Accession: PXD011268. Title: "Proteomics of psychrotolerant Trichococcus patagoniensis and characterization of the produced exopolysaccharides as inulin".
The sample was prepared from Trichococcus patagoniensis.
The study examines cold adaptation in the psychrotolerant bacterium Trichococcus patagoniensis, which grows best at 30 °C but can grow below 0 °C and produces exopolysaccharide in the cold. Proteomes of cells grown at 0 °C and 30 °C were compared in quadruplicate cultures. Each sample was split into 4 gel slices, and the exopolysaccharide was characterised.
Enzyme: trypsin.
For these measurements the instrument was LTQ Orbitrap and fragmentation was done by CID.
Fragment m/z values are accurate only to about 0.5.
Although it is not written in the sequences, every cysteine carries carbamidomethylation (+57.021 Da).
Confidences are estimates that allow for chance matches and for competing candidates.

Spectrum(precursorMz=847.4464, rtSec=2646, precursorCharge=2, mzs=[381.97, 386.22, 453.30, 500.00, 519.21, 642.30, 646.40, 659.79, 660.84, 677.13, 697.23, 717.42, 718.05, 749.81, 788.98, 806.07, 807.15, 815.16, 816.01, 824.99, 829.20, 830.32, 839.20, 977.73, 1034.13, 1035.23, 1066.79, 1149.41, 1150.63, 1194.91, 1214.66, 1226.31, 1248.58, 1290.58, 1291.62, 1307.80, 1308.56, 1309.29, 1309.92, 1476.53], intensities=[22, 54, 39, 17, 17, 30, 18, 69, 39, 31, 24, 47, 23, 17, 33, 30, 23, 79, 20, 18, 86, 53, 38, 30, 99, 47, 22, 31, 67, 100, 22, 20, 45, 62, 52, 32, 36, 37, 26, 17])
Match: AGLGM[+15.9949]VDGFLAM[+15.9949]LPAAK, probability 90%
Modifications: oxidation on M5 and oxidation on M12
Molecular formula: C75H124N18O22S2
Monoisotopic mass: 1692.8579 Da
Explained intensity: 31%
Bonds covered: 7 of 16
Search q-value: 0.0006
Precursor neutral mass: 1692.878 Da
Order not shown by the fragments: A1-M5, D7-G8, F9-L10, M12-L13, P14-A15, A16-K17
Marked peaks:
| m/z | ion |
|---|---|
| 1290.58 | b13-18 |
| 386.22 | y4 |
| 1291.62 | b13-18 iso1 |
| 717.42 | y7 |
| 1248.58 | y12 |
| 839.20 | parent-17^2 |
| 1308.56 | b13 |
| 1149.41 | y11 |
| 977.73 | y9 |
| 642.30 | b7-18 |
| 718.05 | y14-18^2 |
| 646.40 | y6 |
| 1476.53 | b15 |